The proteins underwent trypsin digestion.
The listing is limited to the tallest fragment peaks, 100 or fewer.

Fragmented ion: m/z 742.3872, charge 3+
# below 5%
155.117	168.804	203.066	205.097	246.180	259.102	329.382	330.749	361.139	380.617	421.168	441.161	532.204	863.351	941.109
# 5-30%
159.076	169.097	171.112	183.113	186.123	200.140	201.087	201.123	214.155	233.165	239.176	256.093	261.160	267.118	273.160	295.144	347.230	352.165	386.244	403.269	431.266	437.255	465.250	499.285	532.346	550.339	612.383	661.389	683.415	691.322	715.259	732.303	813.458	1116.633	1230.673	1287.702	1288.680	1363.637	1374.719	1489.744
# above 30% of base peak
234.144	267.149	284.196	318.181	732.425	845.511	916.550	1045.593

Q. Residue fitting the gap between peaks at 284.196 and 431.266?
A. Measured gap 147.070 versus residue mass 147.068: a match to phenylalanine (F).

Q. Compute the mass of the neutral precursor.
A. A neutral mass of 2224.140 Da follows from (m/z − 1.00728) × 3.

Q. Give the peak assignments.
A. 234.144 y2+ +SK, 347.230 y3+ +I, 532.346 y4+ +K[Carbamidomethyl], 661.389 y5+ +E, 732.425 y6+ +A, 845.511 y7+ +I, 916.550 y8+ +A, 1045.593 y9+ +E, 1116.633 y10+ +A, 1230.673 y11+ +N, 1287.702 y12+ +G, 1374.719 y13+ +S, 1489.744 y14+ +D, 171.112 b2+ +IG, 284.196 b3+ +I, 431.266 b4+ +F, 1363.637 b14-NH3+, 403.269 a4+, 159.076 internal GT, 183.113 internal IS-H2O, 201.087 internal AE, 201.123 internal IS, 203.066 internal DS, 205.097 internal FG, 233.165 internal IF-CO, 259.102 internal SGN, 261.160 internal IF, 267.149 internal FF-CO, 295.144 internal FF, 318.181 internal GIF, 352.165 internal FFG, 361.139 internal GTDS, 386.244 internal K[Carbamidomethyl]IS, 421.168 internal FGTD, 465.250 internal GIFF, 499.285 internal IAEK[Carbamidomethyl]

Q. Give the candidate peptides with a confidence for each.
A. IGIFFGTDSGNAEAIAEK[Carbamidomethyl]ISK [85%] / something else [15%]

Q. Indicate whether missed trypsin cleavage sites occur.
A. Zero missed sites.

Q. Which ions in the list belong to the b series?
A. b2, b3 and b4.

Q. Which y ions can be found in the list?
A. y2, y3, y4, y5, y6, y7, y8, y9, y10, y11, y12, y13 and y14.

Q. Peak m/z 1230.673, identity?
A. m/z: 1230.673 | Ion: y11+ | Description: the last 11 residues (NAEAIAEKISK), charge 1+